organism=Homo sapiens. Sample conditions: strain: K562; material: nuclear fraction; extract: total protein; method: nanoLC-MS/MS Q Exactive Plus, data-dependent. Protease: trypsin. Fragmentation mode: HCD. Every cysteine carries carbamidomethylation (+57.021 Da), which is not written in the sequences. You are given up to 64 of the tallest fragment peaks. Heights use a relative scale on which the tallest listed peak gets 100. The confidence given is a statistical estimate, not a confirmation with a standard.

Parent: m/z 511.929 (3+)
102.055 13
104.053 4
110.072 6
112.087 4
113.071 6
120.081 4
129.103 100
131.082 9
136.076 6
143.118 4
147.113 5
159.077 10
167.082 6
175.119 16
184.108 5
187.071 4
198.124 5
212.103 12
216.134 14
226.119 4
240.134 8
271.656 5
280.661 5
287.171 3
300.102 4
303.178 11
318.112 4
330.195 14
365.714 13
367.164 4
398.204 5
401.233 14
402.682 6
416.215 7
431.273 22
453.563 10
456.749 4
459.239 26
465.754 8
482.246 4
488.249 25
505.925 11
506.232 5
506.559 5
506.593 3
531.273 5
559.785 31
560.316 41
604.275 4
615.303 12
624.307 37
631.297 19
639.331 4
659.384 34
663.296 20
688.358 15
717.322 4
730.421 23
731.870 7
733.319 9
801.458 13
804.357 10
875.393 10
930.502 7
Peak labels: y1 (175.119), y2 (303.178), y3 (431.273), y4 (560.316), y4 2+ (280.661), y5 (659.384), y5 2+ (330.195), y6 (730.421), y6 2+ (365.714), y7 (801.458), y7 2+ (401.233), y8 (930.502), y8 2+ (465.754), y9 2+ (531.273), y10 2+ (559.785), y11 2+ (624.307), y12 2+ (688.358), y12 3+ (459.239), y13 2+ (731.870), y13 3+ (488.249), b2 (159.077), b3 (287.171), b4 (416.215), b6 (604.275), b7 (733.319), b7 2+ (367.164), b8 (804.357), b8 2+ (402.682), b9 (875.393), y4-H2O 2+ (271.656), y8-H2O 2+ (456.749), y11-H2O 2+ (615.303), b4-H2O (398.204), a2 (131.082), precursor-H2O 3+ (505.925), EG internal (187.071), SK-H2O internal (198.124), SK internal (216.134), EGM-H2O internal (300.102), EGM internal (318.112), imm. E (102.055), imm. M (104.053), imm. R-NH3 (112.087)
Candidate: ASKEGMEAAVEKQR
Posterior probability: 99%
Formula: C62H108N20O23S
Calculated mass: 1532.7617 Da
Explained intensity: 69%
Source protein: 5'-3' exoribonuclease 2 (XRN2, Q9H0D6)
Order taken from the database: none